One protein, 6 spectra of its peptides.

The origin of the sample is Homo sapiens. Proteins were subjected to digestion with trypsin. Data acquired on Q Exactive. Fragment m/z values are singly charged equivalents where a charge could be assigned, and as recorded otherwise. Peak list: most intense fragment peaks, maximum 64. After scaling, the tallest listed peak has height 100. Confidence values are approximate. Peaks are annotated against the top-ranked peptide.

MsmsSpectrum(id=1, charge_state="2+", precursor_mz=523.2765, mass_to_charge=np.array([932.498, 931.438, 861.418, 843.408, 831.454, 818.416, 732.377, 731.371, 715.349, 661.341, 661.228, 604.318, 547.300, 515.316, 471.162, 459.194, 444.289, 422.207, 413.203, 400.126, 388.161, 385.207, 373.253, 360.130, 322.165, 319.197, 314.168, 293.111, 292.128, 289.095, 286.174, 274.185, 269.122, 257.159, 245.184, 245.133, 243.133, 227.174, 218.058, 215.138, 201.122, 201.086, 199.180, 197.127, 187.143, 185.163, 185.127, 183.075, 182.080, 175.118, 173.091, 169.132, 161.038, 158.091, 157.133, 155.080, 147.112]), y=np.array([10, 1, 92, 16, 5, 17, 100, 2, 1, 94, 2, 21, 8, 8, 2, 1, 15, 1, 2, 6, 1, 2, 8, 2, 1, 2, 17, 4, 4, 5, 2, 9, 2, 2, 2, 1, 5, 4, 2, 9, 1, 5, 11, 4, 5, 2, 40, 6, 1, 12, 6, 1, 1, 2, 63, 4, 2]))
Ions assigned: 732.377 (y8); 661.341 (y7); 861.418 (y9); 157.133 (a2); 185.127 (b2); 604.318 (y6); 314.168 (b3); 843.408 (y9-18); 444.289 (y4); 175.118 (y1); 215.138 (internal LE-28); 274.185 (y2); 373.253 (y3); 547.300 (y5); 183.075 (internal EA-18); 173.091 (internal EA-28); 289.095 (internal AGGC); 243.133 (internal LE); 201.086 (internal EA); 257.159 (y2-17); 385.207 (b4); 286.174 (a3); 158.091 (y1-17); 218.058 (internal GGC); 715.349 (y8-17); 161.038 (internal GC); 422.207 (y9-18^2+)
Ranked matches:
* ALEAGGCAVVR, very high

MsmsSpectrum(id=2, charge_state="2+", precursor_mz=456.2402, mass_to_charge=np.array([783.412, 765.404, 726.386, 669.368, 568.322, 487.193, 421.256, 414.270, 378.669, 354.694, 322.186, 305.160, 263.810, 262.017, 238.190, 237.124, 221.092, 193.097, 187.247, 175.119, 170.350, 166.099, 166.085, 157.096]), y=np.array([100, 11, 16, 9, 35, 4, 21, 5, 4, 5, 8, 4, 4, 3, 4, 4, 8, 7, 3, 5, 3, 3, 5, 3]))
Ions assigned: 783.412 (y7); 568.322 (y4); 421.256 (y3); 726.386 (y6); 765.404 (y7-18); 669.368 (y5); 322.186 (y2); 354.694 (y6-18^2+); 175.119 (y1); 305.160 (y2-17)
Ranked matches:
* GAGGTFVFR, very high

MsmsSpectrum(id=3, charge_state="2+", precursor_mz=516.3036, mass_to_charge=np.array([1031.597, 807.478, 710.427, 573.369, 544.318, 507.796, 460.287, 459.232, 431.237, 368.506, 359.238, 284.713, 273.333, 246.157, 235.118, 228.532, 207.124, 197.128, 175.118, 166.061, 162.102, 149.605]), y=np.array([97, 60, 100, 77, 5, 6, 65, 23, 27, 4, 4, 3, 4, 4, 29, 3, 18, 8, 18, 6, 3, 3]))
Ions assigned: 710.427 (y6); 1031.597 (precursor); 573.369 (y5); 460.287 (y4); 807.478 (y7); 235.118 (internal PH); 431.237 (a4); 459.232 (b4); 175.118 (y1); 207.124 (internal PH-28); 197.128 (a2); 359.238 (y3); 246.157 (y2)
Ranked matches:
* (pyro)-QLPHLTLAR, very high

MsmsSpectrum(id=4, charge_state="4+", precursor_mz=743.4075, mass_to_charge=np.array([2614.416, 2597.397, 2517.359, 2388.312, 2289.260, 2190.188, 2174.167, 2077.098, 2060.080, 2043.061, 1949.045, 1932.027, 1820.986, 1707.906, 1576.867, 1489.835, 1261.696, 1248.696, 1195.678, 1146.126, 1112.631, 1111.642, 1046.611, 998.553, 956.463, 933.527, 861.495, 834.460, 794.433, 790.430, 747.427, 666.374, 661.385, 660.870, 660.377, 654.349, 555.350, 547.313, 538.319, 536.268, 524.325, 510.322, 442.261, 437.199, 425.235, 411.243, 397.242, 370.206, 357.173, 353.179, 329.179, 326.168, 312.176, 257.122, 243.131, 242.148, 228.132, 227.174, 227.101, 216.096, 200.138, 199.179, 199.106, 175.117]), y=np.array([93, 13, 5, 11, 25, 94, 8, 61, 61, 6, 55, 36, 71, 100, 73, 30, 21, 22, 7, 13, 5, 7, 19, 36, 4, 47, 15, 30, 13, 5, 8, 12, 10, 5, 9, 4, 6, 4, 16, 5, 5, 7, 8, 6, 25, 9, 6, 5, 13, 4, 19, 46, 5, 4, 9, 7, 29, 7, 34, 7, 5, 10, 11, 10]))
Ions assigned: 1707.906 (y15); 2190.188 (y19); 2614.416 (y23); 1576.867 (y14); 1820.986 (y16); 2060.080 (y18-17); 2077.098 (y18); 1949.045 (y17); 326.168 (internal PEV); 998.553 (y8); 1932.027 (y17-17); 227.101 (internal EP); 1489.835 (y13); 228.132 (b3); 425.235 (internal PEVV); 2289.260 (y20); 1248.696 (y10); 329.179 (a4); 538.319 (internal PEVVL); 861.495 (y7); 2597.397 (y23-17); 357.173 (b4); 666.374 (internal PEVVLQ); 2388.312 (y21); 199.106 (internal EP-28); 175.117 (y1); 661.385 (y5); 243.131 (internal LE); 411.243 (y3); 242.148 (internal LQ); 1111.642 (y9); 200.138 (a3); 2517.359 (y22); 370.206 (internal LQQ); 524.325 (y4); 312.176 (y2); 547.313 (y9-18^2+); 257.122 (internal QQ)
Ranked matches:
* GGLEPEVVLQQLMSGLAHLHSLHIVHR, very high

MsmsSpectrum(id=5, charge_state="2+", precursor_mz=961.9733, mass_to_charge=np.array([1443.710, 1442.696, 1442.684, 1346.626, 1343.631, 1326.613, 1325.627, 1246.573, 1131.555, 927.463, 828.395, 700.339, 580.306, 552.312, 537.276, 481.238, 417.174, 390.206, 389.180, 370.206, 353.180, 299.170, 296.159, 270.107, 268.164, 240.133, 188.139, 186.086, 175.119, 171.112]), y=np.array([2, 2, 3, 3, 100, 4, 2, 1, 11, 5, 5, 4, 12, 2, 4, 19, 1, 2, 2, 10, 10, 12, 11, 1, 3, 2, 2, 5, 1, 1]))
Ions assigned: 1343.631 (y11); 481.238 (b5); 580.306 (b6); 299.170 (internal LGQ); 296.159 (b3); 1131.555 (y9); 370.206 (internal ALGQ); 353.180 (b4); 828.395 (y6); 927.463 (y7); 186.086 (internal GQ); 537.276 (y4); 700.339 (y5); 1326.613 (y11-17); 268.164 (a3); 1443.710 (y12 iso1); 1442.696 (y12); 390.206 (y3); 552.312 (a6); 1325.627 (y11-18); 417.174 (internal PDGF); 1246.573 (y10); 171.112 (internal LG); 175.119 (y1); 270.107 (internal PDG)
Ranked matches:
* (pyro)-QALGQVPDGFVQYFTNR, very high

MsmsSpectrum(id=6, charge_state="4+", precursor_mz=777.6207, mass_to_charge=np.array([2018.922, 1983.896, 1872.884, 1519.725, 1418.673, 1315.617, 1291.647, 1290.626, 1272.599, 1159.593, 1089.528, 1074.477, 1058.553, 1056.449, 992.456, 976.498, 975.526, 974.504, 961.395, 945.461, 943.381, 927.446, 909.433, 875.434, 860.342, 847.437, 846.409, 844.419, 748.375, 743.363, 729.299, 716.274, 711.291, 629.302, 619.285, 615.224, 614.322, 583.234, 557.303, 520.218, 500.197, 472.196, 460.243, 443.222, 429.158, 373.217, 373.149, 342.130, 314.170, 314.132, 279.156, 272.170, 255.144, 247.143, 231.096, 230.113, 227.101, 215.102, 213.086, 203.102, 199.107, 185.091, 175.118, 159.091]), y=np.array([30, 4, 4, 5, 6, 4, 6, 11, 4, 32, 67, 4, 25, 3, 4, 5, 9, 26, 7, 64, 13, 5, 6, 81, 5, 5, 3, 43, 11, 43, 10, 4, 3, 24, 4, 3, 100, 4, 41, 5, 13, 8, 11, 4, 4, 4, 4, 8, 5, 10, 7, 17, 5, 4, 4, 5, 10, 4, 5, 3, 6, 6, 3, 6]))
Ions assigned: 614.322 (y6); 875.434 (b7); 1089.528 (b9); 945.461 (y9); 743.363 (y7); 844.419 (y8); 557.303 (y5); 1159.593 (y11); 2018.922 (y19); 974.504 (b8); 1058.553 (y10); 629.302 (b5); 272.170 (y2); 500.197 (internal PESGE); 460.243 (y4); 1290.626 (y12); 227.101 (internal PE); 314.132 (internal PES); 342.130 (internal DPE); 279.156 (y5^2+); 1418.673 (y13); 199.107 (internal TP); 159.091 (immonium W); 185.091 (internal PS); 847.437 (a7); 255.144 (y2-17); 314.170 (internal VVD); 520.218 (internal DAWF); 927.446 (y9-18); 213.086 (internal DP); 230.113 (internal TQ); 1519.725 (y14); 215.102 (internal VD); 443.222 (b4); 247.143 (internal FV); 373.217 (y3); 373.149 (internal DAW); 231.096 (internal ET); 1315.617 (b11); 429.158 (internal DPES); 175.118 (y1); 203.102 (internal TT)
Ranked matches:
* KQDAWFVVDPESGETQMTLTTEGPSTPR, very high

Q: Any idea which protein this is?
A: Serine/threonine-protein kinase/endoribonuclease IRE2 (ERN2, Q76MJ5).

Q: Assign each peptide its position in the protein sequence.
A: KQDAWFVVDPESGETQMTLTTEGPSTPR (129-156), QLPHLTLAR (242-250), GAGGTFVFR (529-537), GGLEPEVVLQQLMSGLAHLHSLHIVHR (610-636), ALEAGGCAVVR (810-820), QALGQVPDGFVQYFTNR (869-885).

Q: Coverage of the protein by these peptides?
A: That is 101 of 926 residues, so 11%.